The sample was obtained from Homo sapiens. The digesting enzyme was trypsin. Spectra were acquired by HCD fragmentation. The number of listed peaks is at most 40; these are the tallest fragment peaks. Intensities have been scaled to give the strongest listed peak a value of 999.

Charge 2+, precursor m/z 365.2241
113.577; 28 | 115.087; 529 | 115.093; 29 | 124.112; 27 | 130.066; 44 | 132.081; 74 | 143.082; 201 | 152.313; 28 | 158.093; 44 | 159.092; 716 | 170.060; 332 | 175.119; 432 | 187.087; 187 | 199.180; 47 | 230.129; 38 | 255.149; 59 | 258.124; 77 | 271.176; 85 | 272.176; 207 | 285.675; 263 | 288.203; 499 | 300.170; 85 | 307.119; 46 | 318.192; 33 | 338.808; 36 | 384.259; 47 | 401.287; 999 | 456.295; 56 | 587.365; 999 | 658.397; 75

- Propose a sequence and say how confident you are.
  AAWLLR
Estimated confidence: firm, 99%

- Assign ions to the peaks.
  175.119 y1, 288.203 y2, 401.287 y3, 587.365 y4, 658.397 y5, 143.082 b2, 158.093 y1-17, 271.176 y2-17, 384.259 y3-17, 285.675 y4-17(2+), 115.087 a2, 230.129 int(AW-28), 258.124 int(AW), 272.176 int(WL-28), 300.170 int(WL), 159.092 immonium W

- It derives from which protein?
  Neuralized-like protein 4 (NEURL4, Q96JN8), residues 1213 to 1218; the same sequence is also encoded elsewhere (other genes: 2).